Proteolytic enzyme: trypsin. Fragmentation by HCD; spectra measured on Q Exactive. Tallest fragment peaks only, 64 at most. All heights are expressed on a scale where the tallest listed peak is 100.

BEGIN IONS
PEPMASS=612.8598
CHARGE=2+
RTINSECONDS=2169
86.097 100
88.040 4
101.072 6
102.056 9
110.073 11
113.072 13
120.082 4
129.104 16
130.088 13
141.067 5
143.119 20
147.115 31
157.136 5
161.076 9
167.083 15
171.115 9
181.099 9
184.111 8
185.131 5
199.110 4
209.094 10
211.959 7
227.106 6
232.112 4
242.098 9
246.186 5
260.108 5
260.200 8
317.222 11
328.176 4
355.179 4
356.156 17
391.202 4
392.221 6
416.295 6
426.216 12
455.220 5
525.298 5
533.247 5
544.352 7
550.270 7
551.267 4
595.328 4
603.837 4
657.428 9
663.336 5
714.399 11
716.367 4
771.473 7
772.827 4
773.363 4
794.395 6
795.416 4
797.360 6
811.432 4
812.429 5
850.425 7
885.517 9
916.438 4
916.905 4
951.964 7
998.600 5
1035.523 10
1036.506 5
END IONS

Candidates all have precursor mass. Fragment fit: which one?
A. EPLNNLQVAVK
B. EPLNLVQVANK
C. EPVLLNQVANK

Chosen: A (EPLNNLQVAVK). How many b and y ions match? 10 for A, 5 for B and 3 for C.

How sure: near certain, 99%
Peak identities:
147.115	y1
246.186	y2
317.222	y3
416.295	y4
544.352	y5
657.428	y6
771.473	y7
885.517	y8
998.600	y9
227.106	b2
129.104	y1-H2O
130.088	y1-NH3
209.094	b2-H2O
550.270	b5-H2O
663.336	b6-H2O
102.056	a1
199.110	a2
603.837	parent-H2O++
143.119	internal VA-CO
171.115	internal VA
86.097	Imm-L/I
101.072	Imm-Q